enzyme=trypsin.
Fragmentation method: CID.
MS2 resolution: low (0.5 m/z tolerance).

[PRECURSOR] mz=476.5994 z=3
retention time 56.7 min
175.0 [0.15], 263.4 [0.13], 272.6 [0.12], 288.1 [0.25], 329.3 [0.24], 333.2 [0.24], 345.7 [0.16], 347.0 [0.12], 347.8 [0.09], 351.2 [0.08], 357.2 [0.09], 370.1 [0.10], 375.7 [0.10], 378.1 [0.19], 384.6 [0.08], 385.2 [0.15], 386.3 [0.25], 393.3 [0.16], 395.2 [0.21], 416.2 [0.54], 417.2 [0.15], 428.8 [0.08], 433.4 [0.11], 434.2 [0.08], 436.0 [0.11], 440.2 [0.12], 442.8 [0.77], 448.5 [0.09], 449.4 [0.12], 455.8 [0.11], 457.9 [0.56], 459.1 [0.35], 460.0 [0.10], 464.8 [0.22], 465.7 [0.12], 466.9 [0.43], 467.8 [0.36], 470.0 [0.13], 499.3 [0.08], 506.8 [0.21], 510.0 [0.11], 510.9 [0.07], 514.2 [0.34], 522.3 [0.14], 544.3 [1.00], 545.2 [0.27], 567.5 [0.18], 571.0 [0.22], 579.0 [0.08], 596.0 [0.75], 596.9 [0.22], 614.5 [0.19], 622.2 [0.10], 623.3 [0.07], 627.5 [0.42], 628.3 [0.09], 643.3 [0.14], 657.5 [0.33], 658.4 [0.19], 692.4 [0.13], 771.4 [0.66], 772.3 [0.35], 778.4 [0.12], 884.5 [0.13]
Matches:
- IEVADENIKQLR (0.99)
Modifications: none
Precursor mass error: -1.1 ppm
Observed mass: 1426.776 Da
Labelled peaks: y4 (544.3); b8^2 (442.8); y6 or b7 (771.4); y3 (416.2); b11^2 (627.5); y5 (657.5); y4 13C (545.2); y6^2 or b7^2 (386.3); y2 (288.1); b6^2 or y5^2 (329.3); b10^2 (571.0); b4-H2O (395.2); b9^2 (506.8); y5 13C (658.4); y1 (175.0); y3 13C (417.2); b8 (884.5); y8-H2O^2 (499.3)